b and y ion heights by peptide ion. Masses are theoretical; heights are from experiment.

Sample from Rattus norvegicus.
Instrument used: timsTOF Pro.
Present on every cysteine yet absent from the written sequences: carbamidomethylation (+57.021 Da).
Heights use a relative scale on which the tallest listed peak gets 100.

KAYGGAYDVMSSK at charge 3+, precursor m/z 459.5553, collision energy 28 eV
321.177 33 y3
415.192 44 y7 2+
452.217 100 y4
477.246 52 b5
548.283 60 b6
551.286 49 y5
666.313 52 y6
711.346 51 b7
826.373 57 b8
829.376 50 y7
925.441 6 b9

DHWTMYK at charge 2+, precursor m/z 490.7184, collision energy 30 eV
253.093 65 b2
310.176 92 y2
439.172 62 b3
441.217 75 y3
540.220 100 b4
542.264 37 y4
671.261 80 b5
728.344 80 y5
834.324 56 b6

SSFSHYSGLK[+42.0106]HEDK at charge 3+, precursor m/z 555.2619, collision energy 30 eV
528.241 39 y4
546.231 45 b5
559.777 51 y9 2+
568.772 30 b10 2+
628.307 31 y10 2+
637.302 44 b11 2+
671.823 38 y11 2+
698.347 52 y5
709.294 22 b6
745.357 100 y12 2+
759.336 50 b13 2+
796.326 32 b7
811.431 23 y6
853.348 48 b8
868.452 37 y7
955.484 49 y8
1118.548 28 y9
1136.537 37 b10
1255.607 5 y10

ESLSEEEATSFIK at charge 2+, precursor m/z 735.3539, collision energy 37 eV
217.082 54 b2
407.265 90 y3
494.297 100 y4
546.241 94 b5
595.345 30 y5
666.382 53 y6
675.283 66 b6
795.425 44 y7
804.326 93 b7
924.467 34 y8
1053.510 36 y9
1140.542 72 y10

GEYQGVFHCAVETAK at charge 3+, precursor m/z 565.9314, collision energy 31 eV
319.198 35 y3
350.135 18 b3
448.240 21 y4
458.221 62 y8 2+
478.193 21 b4
531.755 27 y9 2+
535.215 20 b5
547.309 49 y5
581.290 44 y10 2+
609.800 100 y11 2+
618.346 15 y6
624.777 43 b11 2+
634.283 15 b6
673.830 9 y12 2+
755.361 39 y13 2+
778.376 34 y7
915.435 17 y8
918.410 3 b8
1062.504 19 y9
1161.572 15 y10
1218.594 17 y11

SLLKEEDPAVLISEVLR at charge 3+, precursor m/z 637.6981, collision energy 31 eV
387.271 27 y3
456.737 41 b8 2+
464.795 37 y8 2+
492.256 25 b9 2+
516.314 38 y4
541.790 26 b10 2+
598.332 28 b11 2+
603.346 100 y5
698.390 29 b13 2+
700.388 24 b6
716.430 58 y6
815.415 24 b7
829.514 59 y7
928.583 25 y8
983.504 11 b9
1082.573 24 b10
1195.657 22 b11

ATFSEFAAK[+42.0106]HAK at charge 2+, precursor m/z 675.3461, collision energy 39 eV
320.160 70 b3
355.209 63 y3
525.314 19 y4
536.235 48 b5
596.352 39 y5
667.389 74 y6
683.304 36 b6
754.341 40 b7
814.457 64 y7
825.378 45 b8
943.500 44 y8
1030.532 100 y9
1132.542 63 b10
1177.600 31 y10
1278.648 21 y11

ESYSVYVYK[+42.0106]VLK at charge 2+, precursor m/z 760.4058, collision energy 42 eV
217.082 34 b2
260.197 31 y2
359.265 30 y3
380.145 55 b3
467.177 33 b4
529.371 43 y4
692.434 100 y5
729.309 32 b6
791.503 48 y6
828.377 24 b7
954.566 78 y7
1053.634 35 y8
1140.666 21 y9
1303.730 8 y10
1390.762 4 y11

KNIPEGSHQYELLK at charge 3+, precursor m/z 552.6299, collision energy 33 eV
243.145 86 b2
356.229 70 b3
373.281 42 y3
397.226 39 y6 2+
453.282 57 b4
465.756 81 y7 2+
537.783 100 y9 2+
577.783 39 b10 2+
582.325 47 b5
602.304 61 y10 2+
642.304 60 b11 2+
650.830 89 y11 2+
665.387 19 y5
698.846 23 b12 2+
726.378 54 b7
793.445 29 y6
863.437 35 b8
930.504 39 y7
1074.558 50 y9
1154.559 50 b10
1300.653 7 y11

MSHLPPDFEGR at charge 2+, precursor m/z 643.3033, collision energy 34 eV
356.139 80 b3
469.223 48 b4
508.251 50 y4
720.331 33 y6
817.384 100 y7
925.424 14 b8
930.468 27 y8

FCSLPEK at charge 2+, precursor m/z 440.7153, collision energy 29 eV
276.155 8 y2
308.106 18 b2
373.208 100 y3
395.138 28 b3
486.292 28 y4
573.324 51 y5
733.355 45 y6
734.318 24 b6

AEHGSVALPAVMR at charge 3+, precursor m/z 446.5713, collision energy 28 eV
338.146 19 b3
395.167 79 b4
405.228 18 y3
476.265 100 y4
482.199 47 b5
573.318 54 y5
581.268 100 b6
652.305 54 b7
765.389 23 b8